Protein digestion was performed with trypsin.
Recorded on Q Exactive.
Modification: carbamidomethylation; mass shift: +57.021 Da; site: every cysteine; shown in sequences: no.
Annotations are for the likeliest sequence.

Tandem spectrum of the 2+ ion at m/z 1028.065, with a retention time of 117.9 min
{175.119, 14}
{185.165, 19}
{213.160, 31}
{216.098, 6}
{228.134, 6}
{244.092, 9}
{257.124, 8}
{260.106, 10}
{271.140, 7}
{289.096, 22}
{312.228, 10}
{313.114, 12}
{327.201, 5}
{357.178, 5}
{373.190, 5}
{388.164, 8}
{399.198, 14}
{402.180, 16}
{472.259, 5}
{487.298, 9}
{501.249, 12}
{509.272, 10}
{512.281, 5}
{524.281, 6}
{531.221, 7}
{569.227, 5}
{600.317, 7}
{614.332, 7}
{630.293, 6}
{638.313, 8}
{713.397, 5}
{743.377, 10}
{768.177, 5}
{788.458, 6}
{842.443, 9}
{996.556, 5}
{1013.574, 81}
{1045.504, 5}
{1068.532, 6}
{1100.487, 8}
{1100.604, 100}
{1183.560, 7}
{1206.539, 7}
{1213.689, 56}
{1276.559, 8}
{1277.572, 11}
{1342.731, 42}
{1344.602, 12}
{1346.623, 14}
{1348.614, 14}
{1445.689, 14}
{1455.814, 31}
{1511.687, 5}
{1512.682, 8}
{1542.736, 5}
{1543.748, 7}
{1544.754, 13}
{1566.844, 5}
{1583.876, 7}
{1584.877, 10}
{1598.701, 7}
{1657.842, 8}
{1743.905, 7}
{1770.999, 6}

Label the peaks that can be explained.
175.119 [y1] | 487.298 [y4] | 788.458 [y7] | 1013.574 [y9] | 1100.604 [y10] | 1213.689 [y11] | 1342.731 [y12] | 1455.814 [y13] | 1583.876 [y14] | 1743.905 [y15] | 213.160 [b2] | 312.228 [b3] | 472.259 [b4] | 600.317 [b5] | 713.397 [b6] | 842.443 [b7] | 1566.844 [y14-NH3] | 185.165 [a2] | 260.106 [int VC] | 289.096 [int CQ] | 373.190 [int LVC] | 388.164 [int VCQ] | 402.180 [int CQL] | 501.249 [int LVCQ] | 531.221 [int CQLE] | 1584.877 [y14 isotope]

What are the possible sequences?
{"VLVCQLEISPQTSLQALR": 0.99}

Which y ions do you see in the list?
y1, y4, y7, y9, y10, y11, y12, y13, y14 and y15.

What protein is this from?
Ribokinase (RBKS, A0A8C4HRY1), residues 138 to 155.

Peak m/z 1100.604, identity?
m/z 1100.604 is assigned as y10, that is, the last 10 residues (SPQTSLQALR), charge 1+.

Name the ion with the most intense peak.
The signal at m/z 1100.604 is annotated y10: the last 10 residues (SPQTSLQALR), charge 1+.